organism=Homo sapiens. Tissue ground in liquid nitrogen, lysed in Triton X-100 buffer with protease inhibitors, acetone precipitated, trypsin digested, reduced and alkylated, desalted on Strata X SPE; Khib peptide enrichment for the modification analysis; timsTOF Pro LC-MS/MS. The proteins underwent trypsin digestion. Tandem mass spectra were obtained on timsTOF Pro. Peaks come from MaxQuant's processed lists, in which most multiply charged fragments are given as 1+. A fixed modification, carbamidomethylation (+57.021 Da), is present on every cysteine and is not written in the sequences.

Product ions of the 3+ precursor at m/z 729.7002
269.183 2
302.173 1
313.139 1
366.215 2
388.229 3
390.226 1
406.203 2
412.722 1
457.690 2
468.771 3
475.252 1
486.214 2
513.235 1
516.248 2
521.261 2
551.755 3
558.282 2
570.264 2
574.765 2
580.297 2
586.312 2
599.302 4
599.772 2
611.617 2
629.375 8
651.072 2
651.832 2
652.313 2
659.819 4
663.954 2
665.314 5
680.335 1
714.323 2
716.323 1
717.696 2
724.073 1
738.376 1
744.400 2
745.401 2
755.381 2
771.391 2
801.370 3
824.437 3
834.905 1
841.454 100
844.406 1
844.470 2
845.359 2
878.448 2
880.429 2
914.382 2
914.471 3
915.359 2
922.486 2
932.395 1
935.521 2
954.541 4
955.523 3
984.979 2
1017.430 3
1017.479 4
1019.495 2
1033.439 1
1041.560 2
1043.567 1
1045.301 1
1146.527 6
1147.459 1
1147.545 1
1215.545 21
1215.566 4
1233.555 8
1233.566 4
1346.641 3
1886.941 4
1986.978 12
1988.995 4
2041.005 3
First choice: SLTMSGHVGFESLPDQLVNR
Posterior probability: 0.99
Elemental formula: C94H151N27O31S; Calculated mass: 2186.0790 Da; Precursor mass error: -0.1 ppm; Matched intensity: 60%; Backbone bonds with an ion: 10 of 19; Protein match: Septin-10 (SEPTIN10, Q9P0V9); Organism: Homo sapiens; Order not shown by the fragments: S1-L2, M4-H7, V8-F10, Q16-L17, V18-R20
Fragment matches: [(388.229, "y3"), (629.375, "y5"), (744.400, "y6"), (841.454, "y7"), (954.541, "y8"), (1041.560, "y9"), (1986.978, "y18"), (302.173, "b3"), (714.323, "b7"), (1017.479, "b10"), (1146.527, "b11"), (1233.555, "b12"), (1346.641, "b13"), (824.437, "y7-NH3"), (412.722, "y7-NH3++"), (468.771, "y8-H2O++"), (984.979, "y18-H2O++"), (1215.545, "b12-H2O")]